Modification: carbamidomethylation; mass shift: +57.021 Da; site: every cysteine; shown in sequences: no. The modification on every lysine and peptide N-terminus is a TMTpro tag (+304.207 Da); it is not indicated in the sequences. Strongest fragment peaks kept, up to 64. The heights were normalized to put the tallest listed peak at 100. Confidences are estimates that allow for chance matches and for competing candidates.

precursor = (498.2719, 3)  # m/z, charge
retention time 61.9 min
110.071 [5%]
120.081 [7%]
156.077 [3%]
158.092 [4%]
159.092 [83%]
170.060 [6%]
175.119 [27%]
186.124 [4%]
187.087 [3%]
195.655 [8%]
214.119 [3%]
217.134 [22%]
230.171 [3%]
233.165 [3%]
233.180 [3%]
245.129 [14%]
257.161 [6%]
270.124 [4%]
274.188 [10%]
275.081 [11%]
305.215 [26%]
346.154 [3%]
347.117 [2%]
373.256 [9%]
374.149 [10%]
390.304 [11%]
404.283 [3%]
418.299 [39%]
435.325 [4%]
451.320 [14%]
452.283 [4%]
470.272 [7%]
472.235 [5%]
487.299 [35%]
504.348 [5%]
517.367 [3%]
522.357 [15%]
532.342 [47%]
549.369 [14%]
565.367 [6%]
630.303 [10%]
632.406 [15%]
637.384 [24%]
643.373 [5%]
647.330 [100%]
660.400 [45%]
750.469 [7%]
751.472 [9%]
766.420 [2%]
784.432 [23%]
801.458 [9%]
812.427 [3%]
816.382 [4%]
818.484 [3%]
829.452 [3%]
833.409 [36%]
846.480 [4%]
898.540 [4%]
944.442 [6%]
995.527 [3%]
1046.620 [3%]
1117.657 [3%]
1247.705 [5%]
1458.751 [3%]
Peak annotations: {"175.119": "y(1) +R", "274.188": "y(2) +V", "373.256": "y(3) +V", "487.299": "y(4) +N", "647.330": "y(5) +C", "833.409": "y(6) +W", "418.299": "b(1) +L", "532.342": "b(2) +N", "660.400": "b(3) +Q", "846.480": "b(4) +W", "158.092": "y(1)-NH3", "257.161": "y(2)-NH3", "470.272": "y(4)-NH3", "630.303": "y(5)-NH3", "816.382": "y(6)-NH3", "944.442": "y(7)-NH3", "643.373": "b(3)-NH3", "829.452": "b(4)-NH3", "390.304": "a(1)", "504.348": "a(2)", "632.406": "a(3)", "818.484": "a(4)", "186.124": "int NV-CO", "214.119": "int NV", "275.081": "int CN", "347.117": "int WC", "374.149": "int CNV", "159.092": "imm W", "305.215": "whole tag"}
Proposed peptides:
1. LNQWCNVVR, very high
PTMs: only the fixed ones
Formula: C59[13C]7H106N18[15N]2O17S
Theoretical neutral mass: 1491.7941 Da
Precursor error: -0.2 ppm
Precursor neutral mass: 1491.794 Da

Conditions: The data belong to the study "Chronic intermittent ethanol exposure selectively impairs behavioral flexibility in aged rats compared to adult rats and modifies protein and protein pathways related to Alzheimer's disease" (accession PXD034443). The sample was taken from Rattus norvegicus. For digestion, trypsin was used. MS used: Q Exactive HF.